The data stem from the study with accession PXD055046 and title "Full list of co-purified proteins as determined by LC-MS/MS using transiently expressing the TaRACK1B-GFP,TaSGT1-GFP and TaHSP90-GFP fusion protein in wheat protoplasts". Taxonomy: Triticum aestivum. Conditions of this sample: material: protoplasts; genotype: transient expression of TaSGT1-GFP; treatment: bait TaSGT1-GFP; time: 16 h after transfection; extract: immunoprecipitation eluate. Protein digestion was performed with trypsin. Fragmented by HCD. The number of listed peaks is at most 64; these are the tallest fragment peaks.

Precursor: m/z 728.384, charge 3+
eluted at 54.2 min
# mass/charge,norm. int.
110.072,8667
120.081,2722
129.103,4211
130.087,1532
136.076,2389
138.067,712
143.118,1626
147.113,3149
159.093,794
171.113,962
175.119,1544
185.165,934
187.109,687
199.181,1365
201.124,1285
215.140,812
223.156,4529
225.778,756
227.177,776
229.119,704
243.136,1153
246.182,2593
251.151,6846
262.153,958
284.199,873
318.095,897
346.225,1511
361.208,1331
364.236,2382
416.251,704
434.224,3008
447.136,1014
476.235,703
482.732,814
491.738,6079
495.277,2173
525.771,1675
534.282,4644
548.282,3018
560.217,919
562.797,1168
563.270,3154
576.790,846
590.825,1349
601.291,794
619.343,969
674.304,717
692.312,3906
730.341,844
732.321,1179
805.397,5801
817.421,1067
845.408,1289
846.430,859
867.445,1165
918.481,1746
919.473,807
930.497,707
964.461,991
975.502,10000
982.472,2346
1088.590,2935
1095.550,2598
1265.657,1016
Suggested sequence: HLIMKEDDIIGILESDDVK 0.90
Calculated mass: 2182.1191 Da; Explained intensity: 76%; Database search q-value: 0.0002
Fragment assignments: {"975.502": "y9", "110.072": "imm. H", "251.151": "b2", "491.738": "b8 2+", "805.397": "y7", "223.156": "a2", "129.103": "y1-H2O", "692.312": "y6", "563.270": "y5", "147.113": "y1", "548.282": "b9 2+", "434.224": "b7 2+", "1088.590": "y10", "1095.550": "b9", "246.182": "y2", "364.236": "b3", "982.472": "b8", "495.277": "b4", "918.481": "y8", "143.118": "internal IG-CO", "130.087": "y1-NH3", "346.225": "b3-H2O", "199.181": "internal LI-CO", "361.208": "y3", "201.124": "internal DI-CO", "867.445": "b7", "243.136": "internal LE", "1265.657": "b11", "447.136": "internal ESDD", "964.461": "b8-H2O", "171.113": "internal IG", "318.095": "internal SDD", "284.199": "internal IIG", "482.732": "b8-H2O 2+", "215.140": "internal LE-CO", "227.177": "internal LI", "674.304": "y6-H2O", "229.119": "internal DI", "476.235": "y4"}